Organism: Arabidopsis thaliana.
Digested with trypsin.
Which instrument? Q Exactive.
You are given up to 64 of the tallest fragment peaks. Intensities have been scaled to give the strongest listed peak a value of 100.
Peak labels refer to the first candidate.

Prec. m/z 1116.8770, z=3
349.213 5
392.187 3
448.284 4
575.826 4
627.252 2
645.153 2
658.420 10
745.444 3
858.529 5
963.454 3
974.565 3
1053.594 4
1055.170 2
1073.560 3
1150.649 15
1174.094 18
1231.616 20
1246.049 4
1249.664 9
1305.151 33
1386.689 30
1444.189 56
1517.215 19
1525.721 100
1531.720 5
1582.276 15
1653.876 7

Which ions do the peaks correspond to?
y3 +TTK at 349.213 | y4 +V at 448.284 | y6 +PI at 658.420 | y7 +S at 745.444 | y8 +L at 858.529 | y11 +FED at 1249.664 | y14 +FEK at 1653.876 | y18^2 at 1073.560 | y20^2 +SN at 1174.094 | y21^2 +D at 1231.616 | y22^2 +F at 1305.151 | y23^2 +Y at 1386.689 | y24^2 +D at 1444.189 | y25^2 +Y at 1525.721 | y26^2 +I at 1582.276 | b20^2 at 1246.049 | y25-NH3^2 at 1517.215

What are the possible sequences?
NAIYDYFDSNYSNKFEKFEDLSPIVTTK
Confidence: very high

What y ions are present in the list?
y3, y4, y6, y7, y8, y11, y14, y18, y20, y21, y22, y23, y24, y25 and y26.